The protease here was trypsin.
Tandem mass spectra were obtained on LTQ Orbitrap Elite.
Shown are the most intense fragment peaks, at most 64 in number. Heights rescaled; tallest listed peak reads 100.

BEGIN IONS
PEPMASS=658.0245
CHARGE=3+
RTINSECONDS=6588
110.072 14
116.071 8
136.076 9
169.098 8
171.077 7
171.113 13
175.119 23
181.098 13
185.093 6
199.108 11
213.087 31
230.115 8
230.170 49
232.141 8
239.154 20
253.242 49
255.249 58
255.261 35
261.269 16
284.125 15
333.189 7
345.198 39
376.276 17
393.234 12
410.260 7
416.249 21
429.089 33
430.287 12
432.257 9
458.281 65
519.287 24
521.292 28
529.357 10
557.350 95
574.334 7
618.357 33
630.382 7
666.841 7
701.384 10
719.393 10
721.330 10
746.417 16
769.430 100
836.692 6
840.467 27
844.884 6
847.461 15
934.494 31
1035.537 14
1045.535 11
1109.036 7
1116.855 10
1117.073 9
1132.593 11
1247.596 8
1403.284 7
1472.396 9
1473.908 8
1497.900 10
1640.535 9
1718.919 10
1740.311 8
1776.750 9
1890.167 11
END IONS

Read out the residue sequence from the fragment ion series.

With m/z 658.0245 and charge 3+, the precursor has a neutral mass of 1971.052 Da.

y series, reading in from the C-terminus, initial value water plus a proton (19.018):
y1 175.119: +156.101 = R
y2 232.141: +57.022 = G
y3 333.189: +101.048 = T
y4 432.257: +99.068 = V
y5 519.287: +87.030 = S
y6 618.357: +99.070 = V
y7 746.417: +128.060 = Q
y8 847.461: +101.044 = T
y9 934.494: +87.033 = S
y10 1035.537: +101.043 = T
y11 1132.593: +97.056 = P
Final y -> MH+: 839.47 = an unresolved gap

b ladder from the N-terminus, baseline proton = 1.007:
b1 345.198: +344.191 = D with the terminal +229.16
b2 458.281: +113.083 = L/I
b3 557.350: +99.069 = V
b5 769.430: +212.080 = possibly D + P (order not shown)
b6 840.467: +71.037 = A

From these steps alone: [+229.1629]-DLV[gap 212.080]APTSTQVSVTGR. Any L could be I.

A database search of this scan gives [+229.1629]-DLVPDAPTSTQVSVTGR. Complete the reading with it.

PD accounts for the 212.080 gap (calc. 212.080).
Peptide mass: 1971.048 Da (calculated).

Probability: 99%
Annotated peaks:
175.12 → y1
232.14 → y2
333.19 → y3
432.26 → y4
519.29 → y5
618.36 → y6
746.42 → y7
847.46 → y8
934.49 → y9
1035.54 → y10
1132.59 → y11
345.20 → b1
458.28 → b2
557.35 → b3
769.43 → b5
840.47 → b6
430.29 → a2
529.36 → a3
169.10 → internal-AP
171.11 → internal-PT-CO
181.10 → internal-PT-H2O
185.09 → internal-PD-CO
199.11 → internal-PT
213.09 → internal-PD
230.12 → internal-TQ
284.13 → internal-PDA
230.17 → intact tag